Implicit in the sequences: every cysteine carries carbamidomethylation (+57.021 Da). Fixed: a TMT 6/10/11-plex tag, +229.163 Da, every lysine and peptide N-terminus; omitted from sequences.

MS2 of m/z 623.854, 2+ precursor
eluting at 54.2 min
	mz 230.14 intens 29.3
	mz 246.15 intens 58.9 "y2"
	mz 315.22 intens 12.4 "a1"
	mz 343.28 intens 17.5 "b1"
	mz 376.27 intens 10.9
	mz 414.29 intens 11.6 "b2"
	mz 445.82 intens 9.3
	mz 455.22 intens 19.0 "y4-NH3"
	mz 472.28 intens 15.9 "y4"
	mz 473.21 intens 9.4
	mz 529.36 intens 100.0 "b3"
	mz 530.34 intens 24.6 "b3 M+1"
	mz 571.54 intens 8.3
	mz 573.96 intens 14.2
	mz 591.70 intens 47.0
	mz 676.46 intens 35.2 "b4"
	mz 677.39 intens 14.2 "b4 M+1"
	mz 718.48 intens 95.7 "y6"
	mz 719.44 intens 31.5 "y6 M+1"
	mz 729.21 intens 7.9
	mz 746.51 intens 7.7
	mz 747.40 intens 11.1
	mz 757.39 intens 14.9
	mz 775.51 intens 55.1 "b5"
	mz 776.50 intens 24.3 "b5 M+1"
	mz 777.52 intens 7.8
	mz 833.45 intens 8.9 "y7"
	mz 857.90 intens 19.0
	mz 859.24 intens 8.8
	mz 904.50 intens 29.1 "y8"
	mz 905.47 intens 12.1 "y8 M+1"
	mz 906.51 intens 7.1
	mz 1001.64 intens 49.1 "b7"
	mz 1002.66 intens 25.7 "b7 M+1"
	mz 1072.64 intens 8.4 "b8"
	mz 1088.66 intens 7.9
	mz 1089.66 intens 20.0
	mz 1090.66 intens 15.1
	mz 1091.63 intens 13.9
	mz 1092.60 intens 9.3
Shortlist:
#1 LADFVPEAR: 99%
Molecular formula: C54[13C]4H92N13[15N]O16; Monoisotopic mass: 1245.6920 Da; Intensity explained: 70%; Backbone bonds with an ion: 7 of 8; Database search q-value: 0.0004; Order not fixed by the main ion series: P6-E7

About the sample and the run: Taxon: Pelagomonas calceolata. Cleaved with trypsin. Spectra from LTQ Orbitrap Velos, fragmentation method CID. Fragments were measured at unit resolution, so match them within 0.5 m/z.